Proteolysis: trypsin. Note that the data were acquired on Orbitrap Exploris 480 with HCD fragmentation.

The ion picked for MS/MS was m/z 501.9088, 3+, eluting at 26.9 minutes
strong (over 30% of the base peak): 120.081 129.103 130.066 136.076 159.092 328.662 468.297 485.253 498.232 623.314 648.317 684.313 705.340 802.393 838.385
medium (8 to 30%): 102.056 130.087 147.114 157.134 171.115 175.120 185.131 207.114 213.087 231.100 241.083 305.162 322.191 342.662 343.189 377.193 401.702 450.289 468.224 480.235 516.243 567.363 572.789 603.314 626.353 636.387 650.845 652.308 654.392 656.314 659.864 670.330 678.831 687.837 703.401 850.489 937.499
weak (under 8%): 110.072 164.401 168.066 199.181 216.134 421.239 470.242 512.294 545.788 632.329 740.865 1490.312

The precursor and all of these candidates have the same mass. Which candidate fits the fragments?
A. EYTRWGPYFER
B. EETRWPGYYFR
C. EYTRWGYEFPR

B fits best. For the b and y ions, the match counts are 2 for A, 11 for B and 2 for C.

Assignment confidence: 99%
Matched peaks: 705.340 [y5]; 498.232 [b4-H2O]; 136.076 [Y immonium]; 485.253 [y3]; 623.314 [y9(2+)]; 159.092 [W immonium]; 648.317 [y4]; 802.393 [y6]; 120.081 [F immonium]; 684.313 [b5-H2O]; 838.385 [b7-H2O]; 175.120 [y1]; 342.662 [b5-H2O(2+)]; 322.191 [y2]; 102.056 [a1]; 687.837 [y10(2+)]; 401.702 [y6(2+)]; 305.162 [y2-NH3]; 231.100 [a2]; 572.789 [y8(2+)]; 678.831 [y10-H2O(2+)]; 241.083 [b2-H2O]; 516.243 [b4]; 468.224 [y3-NH3]; 343.189 [int RW]
Further peaks fit a co-eluting peptide: RLPTVSFEDKLAK, 3+, precursor 501.96. Ions: 147.114 [y1]; 468.297 [b4]; 567.363 [b5]; 654.392 [b6]; 703.401 [y6]; 937.499 [y8]